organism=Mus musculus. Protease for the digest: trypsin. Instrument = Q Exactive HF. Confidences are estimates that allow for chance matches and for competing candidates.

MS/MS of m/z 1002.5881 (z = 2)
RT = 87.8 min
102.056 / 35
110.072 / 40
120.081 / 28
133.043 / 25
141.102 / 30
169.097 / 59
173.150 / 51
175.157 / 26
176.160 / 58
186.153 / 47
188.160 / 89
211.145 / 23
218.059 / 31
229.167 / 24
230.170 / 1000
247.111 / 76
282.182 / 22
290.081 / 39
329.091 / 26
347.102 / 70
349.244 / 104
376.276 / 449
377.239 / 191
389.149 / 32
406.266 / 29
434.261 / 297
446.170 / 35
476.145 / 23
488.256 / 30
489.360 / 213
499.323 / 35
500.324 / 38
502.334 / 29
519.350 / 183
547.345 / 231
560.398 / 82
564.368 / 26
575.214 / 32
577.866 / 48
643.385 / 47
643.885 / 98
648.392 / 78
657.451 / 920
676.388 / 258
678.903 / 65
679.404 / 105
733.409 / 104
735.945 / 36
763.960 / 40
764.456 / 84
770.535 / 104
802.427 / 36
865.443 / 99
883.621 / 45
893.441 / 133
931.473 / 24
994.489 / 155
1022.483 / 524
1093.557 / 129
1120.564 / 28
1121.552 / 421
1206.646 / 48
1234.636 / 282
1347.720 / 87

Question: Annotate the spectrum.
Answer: 376.276 [y1], 489.360 [y2], 560.398 [y3], 657.451 [y4], 770.535 [y5], 883.621 [y6], 377.239 [b1], 434.261 [b2], 547.345 [b3], 676.388 [b4], 733.409 [b5], 893.441 [b6], 1022.483 [b7], 1121.552 [b8], 1234.636 [b9], 1347.720 [b10], 349.244 [a1], 406.266 [a2], 519.350 [a3], 648.392 [a4], 865.443 [a6], 994.489 [a7], 1093.557 [a8], 1206.646 [a9], 141.102 [int PA-CO], 169.097 [int PA], 211.145 [int IP], 218.059 [int GC(cam)], 282.182 [int IPA], 290.081 [int C(cam)E], 329.091 [int EGC(cam)-H2O], 347.102 [int EGC(cam)], 389.149 [int C(cam)EV], 446.170 [int GC(cam)EV], 476.145 [int EGC(cam)E], 102.056 [imm E], 120.081 [imm F], 133.043 [imm C(cam)], 230.170 [tag ion]

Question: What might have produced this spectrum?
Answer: (tmt)-FGLEGC(cam)EVLIPALK(tmt) (99%)

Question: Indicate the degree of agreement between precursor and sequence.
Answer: The error is +4.3 ppm relative to the theoretical m/z of 1002.5838.

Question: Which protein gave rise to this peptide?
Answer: 2-oxoglutarate dehydrogenase complex component E1 (Ogdh, Q60597), residues 278 to 291.

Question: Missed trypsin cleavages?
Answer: Count: 0.